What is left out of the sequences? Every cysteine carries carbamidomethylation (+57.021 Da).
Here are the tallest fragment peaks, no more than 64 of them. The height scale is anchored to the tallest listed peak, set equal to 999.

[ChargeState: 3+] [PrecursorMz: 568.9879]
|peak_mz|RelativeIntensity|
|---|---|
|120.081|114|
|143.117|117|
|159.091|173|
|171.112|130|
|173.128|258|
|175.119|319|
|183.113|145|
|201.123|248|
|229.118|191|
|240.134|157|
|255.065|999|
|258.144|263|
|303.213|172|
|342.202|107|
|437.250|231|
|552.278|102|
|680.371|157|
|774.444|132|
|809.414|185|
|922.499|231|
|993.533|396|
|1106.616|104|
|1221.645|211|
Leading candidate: LSGLLDLALEKDYVR (99%)
Mods: none
Precursor mass error: -2.3 ppm
Matched intensity: 69%
Bonds covered: 11 of 14
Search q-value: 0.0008
Residues whose order the peaks leave open: L1-S2, Y13-V14
Peak identities: {"143.12": "internal-GL-CO", "171.11": "internal-GL", "173.13": "a2", "175.12": "y1", "183.11": "b2-H2O", "201.12": "b2", "229.12": "internal-LD", "240.13": "b3-H2O", "258.14": "b3", "342.20": "internal-LLD", "437.25": "y3", "552.28": "y4", "680.37": "y5", "809.41": "y6", "922.50": "y7", "993.53": "y8", "1106.62": "y9", "1221.65": "y10"}

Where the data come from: The specimen is from Rattus norvegicus. The sample: method: nanoLC-MS/MS, data-dependent acquisition, label-free. The proteins underwent trypsin digestion.